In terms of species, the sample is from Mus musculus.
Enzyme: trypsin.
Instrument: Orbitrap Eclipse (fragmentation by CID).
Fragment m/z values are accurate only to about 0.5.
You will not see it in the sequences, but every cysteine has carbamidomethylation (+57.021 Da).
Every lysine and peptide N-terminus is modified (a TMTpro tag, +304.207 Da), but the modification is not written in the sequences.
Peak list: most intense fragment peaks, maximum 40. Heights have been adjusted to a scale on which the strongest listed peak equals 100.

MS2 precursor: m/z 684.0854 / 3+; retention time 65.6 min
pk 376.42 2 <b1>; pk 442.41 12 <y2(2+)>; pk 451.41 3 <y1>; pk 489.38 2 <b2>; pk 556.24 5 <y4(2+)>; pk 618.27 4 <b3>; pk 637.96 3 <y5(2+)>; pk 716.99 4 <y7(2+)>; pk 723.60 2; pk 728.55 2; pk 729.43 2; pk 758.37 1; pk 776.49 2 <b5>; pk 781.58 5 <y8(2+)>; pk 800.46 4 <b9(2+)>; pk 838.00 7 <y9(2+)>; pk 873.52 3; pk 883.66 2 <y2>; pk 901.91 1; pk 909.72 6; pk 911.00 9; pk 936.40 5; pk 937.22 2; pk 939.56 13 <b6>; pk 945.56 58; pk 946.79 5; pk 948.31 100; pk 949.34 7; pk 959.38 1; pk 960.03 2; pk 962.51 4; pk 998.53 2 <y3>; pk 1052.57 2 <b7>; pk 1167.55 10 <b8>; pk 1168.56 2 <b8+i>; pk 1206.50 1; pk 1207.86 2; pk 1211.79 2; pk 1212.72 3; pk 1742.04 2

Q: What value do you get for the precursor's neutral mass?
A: 2049.234 Da, where the mass equals 3 times (m/z − 1.00728).

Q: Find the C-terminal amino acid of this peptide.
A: K (lysine).

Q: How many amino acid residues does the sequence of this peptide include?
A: A total of 10 residues.

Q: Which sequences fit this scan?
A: {"AIEGTYIDKK": 0.99}